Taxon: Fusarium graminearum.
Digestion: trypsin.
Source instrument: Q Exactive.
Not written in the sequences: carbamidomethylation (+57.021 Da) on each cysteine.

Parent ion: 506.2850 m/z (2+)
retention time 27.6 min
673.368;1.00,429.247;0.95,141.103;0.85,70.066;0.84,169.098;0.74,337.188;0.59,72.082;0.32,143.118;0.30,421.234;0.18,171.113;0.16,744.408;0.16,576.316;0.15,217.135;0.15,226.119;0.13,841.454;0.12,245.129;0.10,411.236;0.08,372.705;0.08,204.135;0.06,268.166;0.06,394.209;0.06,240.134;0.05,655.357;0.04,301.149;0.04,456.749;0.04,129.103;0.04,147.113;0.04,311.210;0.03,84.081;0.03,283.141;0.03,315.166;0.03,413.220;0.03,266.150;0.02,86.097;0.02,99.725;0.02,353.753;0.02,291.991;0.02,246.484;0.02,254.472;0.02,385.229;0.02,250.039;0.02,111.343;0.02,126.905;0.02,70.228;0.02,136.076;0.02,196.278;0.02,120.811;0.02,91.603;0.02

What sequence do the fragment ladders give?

The precursor, m/z 506.2850 with charge state 2+, has neutral mass 1010.555 Da.

Stepping through the y ions from the C-terminus, beginning from water plus a proton (19.018):
y1 147.113: +128.095 = K
y2 204.135: +57.022 = G
y4 429.247: +225.112 = a gap (could be P + Q, in either order)
y5 576.316: +147.069 = F
y6 673.368: +97.052 = P
y7 744.408: +71.040 = A
y8 841.454: +97.046 = P
Taking the last y ion from MH+ leaves 170.11 = a gap (could be A + V, or G + L/I, in either order)

b-ion series, N-terminus onward, starting at 1.007 (a proton):
b2 171.113: +170.106 = a gap (could be A + V, or G + L/I, in either order)
b3 268.166: +97.053 = P

That gives {170.106}PAPF{225.112}GK; these steps do not settle the rest.

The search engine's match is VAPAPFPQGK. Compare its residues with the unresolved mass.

170.106: VA, 170.106 by calculation
225.112: PQ, 225.111 by calculation
The peptide's calculated mass is 1010.555 Da.

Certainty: near certain
Peak assignments:
673.368: y6
429.247: y4
141.103: int AP-28
70.066: imm P
169.098: int AP
337.188: y6^2+
72.082: imm V
143.118: a2
421.234: y8^2+
171.113: b2
744.408: y7
576.316: y5
217.135: int PF-28
226.119: int PQ
841.454: y8
245.129: int PF
411.236: y4-18
372.705: y7^2+
204.135: y2
268.166: b3
240.134: int APA
456.749: y9^2+
129.103: y1-18
147.113: y1
84.081: imm K-17
283.141: int PQG
315.166: y3-17
413.220: int PAPF
266.150: int PAP